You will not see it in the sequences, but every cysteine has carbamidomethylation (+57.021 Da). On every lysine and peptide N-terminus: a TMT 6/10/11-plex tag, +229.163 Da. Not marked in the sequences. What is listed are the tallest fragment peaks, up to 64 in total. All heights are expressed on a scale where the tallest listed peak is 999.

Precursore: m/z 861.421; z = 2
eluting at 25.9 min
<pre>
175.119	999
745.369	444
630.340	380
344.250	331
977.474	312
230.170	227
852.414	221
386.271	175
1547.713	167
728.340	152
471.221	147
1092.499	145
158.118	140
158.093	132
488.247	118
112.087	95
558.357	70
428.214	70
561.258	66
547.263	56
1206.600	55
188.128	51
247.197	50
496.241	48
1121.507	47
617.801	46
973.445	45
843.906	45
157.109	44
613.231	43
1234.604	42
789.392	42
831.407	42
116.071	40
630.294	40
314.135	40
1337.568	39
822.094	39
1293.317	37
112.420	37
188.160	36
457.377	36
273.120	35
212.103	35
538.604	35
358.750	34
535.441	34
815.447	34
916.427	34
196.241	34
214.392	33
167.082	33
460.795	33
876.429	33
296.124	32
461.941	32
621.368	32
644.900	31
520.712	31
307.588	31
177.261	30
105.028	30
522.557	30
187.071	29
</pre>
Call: REDDTSGMLPTDR (0.99)
Modifications: only the fixed ones | Molecular formula: C66[13C]4H117N20[15N]O27S | Matched intensity: 70% | Backbone bonds with an ion: 8 of 12 | Source protein: LIM domain only 7 (Lmo7, A0AAQ4VMW3) | Taxon: Mus musculus
Peak annotations: y1 175.119 | b4 745.369 | b3 630.340 | y9 977.474 | cleaved tag 230.170 | precursor-18(2+) 852.414 | b1 386.271 | b12 1547.713 | b4-17 728.340 | y4-17 471.221 | y10 1092.499 | y1-17 158.093 | y4 488.247 | Imm-R-17 112.087 | b8(2+) 561.258 | a9 1206.600 | b8 1121.507 | b9(2+) 617.801 | b7-17 973.445 | y1-18 157.109 | b9 1234.604 | y7 789.392 | internal PTD 314.135 | y2-17 273.120 | b6-17 916.427 | y8 876.429 | internal PTD-18 296.124

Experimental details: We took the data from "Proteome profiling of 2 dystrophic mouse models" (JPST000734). Source species: Mus musculus. Sample conditions: strain: C57BL/6 background; material: tibialis anterior muscle; health: mixed: healthy and Duchenne muscular dystrophy models; time: 80 weeks of age; multiplexed genotypes: wild type, mdx, mdx52 (3 mice each); fraction: IEF fraction 21. The proteins underwent trypsin digestion. Fragmentation by HCD; spectra measured on Q Exactive.